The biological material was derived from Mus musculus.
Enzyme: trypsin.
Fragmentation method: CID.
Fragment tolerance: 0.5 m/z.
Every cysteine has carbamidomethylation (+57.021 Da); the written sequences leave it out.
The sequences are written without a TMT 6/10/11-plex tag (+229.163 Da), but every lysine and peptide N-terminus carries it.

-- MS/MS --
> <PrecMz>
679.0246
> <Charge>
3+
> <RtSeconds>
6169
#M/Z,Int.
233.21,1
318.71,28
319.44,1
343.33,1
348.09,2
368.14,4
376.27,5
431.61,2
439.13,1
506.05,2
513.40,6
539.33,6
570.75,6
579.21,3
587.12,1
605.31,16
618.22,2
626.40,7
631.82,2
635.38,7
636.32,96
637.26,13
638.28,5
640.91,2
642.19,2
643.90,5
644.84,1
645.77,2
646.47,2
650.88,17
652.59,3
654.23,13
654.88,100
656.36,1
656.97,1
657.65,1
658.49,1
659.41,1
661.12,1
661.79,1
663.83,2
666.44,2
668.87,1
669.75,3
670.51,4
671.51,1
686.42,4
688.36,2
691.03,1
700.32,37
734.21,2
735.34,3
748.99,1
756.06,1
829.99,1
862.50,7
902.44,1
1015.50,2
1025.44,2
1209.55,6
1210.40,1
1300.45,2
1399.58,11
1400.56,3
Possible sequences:
1. YLEVQYDCVPYK: 99%
Chemical formula: C89[13C]8H145N17[15N]2O26S; Precursor error: -0.9 ppm; Backbone bonds with an ion: 8 of 11; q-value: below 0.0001; Protein's organism: Mus musculus; Residues the ladder does not order: Y1-E3, V4-Q5
Annotation: {"318.71": "y3++", "376.27": "y1+", "513.40": "b6++", "539.33": "y2+", "570.75": "b7++", "635.38": "b3+", "636.32": "y3+", "637.26": "y3+ 13C", "650.88": "b8++", "700.32": "b9++", "735.34": "y4+", "862.50": "b5+", "1300.45": "b8+", "1399.58": "b9+"}